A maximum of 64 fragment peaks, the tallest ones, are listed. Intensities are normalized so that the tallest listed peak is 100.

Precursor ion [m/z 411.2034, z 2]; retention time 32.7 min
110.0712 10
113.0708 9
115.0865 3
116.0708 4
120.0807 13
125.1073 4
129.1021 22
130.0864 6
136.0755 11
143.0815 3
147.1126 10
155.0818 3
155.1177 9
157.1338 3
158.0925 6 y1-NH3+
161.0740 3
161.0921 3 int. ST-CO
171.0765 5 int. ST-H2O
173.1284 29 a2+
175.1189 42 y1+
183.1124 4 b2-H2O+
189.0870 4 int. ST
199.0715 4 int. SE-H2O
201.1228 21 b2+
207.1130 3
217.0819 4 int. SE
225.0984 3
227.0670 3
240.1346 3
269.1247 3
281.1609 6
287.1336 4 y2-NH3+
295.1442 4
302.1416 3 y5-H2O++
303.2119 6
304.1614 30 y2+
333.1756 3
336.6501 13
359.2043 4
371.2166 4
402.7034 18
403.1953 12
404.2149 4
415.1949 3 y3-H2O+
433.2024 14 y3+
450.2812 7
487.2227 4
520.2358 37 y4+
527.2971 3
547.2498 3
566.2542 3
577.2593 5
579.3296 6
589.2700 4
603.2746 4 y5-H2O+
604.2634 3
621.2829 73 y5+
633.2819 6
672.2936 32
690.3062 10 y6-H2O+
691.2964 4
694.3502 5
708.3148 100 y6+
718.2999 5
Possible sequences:
  LSTSEER | very high, 99%
Molecular formula: C32H56N10O15; Monoisotopic mass: 820.3927 Da; Intensity explained: 58%; Species: Mus musculus; Observed mass: 820.392 Da; Order taken from the database: none

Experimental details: Material from Mus musculus was analysed. Digestion: trypsin. Instrument = Orbitrap Exploris 480; fragmentation = HCD.